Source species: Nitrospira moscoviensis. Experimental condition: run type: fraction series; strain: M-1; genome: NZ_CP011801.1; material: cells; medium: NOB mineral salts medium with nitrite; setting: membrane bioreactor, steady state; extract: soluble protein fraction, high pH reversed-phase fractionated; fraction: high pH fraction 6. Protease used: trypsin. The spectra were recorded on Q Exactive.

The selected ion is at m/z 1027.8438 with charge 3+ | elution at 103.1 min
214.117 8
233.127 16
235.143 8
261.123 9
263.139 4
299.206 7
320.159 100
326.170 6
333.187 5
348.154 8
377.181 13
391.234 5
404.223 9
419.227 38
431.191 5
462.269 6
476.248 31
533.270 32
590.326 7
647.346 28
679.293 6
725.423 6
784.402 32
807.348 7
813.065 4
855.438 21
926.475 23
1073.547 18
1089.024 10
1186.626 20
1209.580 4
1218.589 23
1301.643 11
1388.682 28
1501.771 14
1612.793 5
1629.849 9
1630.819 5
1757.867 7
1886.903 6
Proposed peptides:
1. (carb)-IYVGGLPYSTTEQQLSDLFAAHGSVASAR (prob. 0.90)
Chemical formula: C136H209N37O45; Monoisotopic mass: 3080.5203 Da; Matched intensity: 88%; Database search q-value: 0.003; From protein: Putative RNA-binding protein RbpA (rbpA, A0A0K2GGK5); Taxon: Nitrospira moscoviensis; Residues the ladder does not order: I1-Y2, P7-E12, S24-V25, S27-R29
Explained peaks:
b2	320.16
b3	419.23
b5	533.27
y8	784.40
b4	476.25
y14	1388.68
y7	647.35
y10	926.48
y23++	1218.59
y9	855.44
y12	1186.63
y11	1073.55
internal PY-CO	233.13
y15	1501.77
internal YVGG	377.18
y13	1301.64
internal PY	261.12
y4	404.22
internal VGG	214.12
internal PYS	348.15
internal YV-CO	235.14
y17	1757.87
y6	590.33
internal PYSTTE	679.29
y3	333.19
a3	391.23
y16-NH3	1612.79
b22-NH3++	1209.58
internal YV	263.14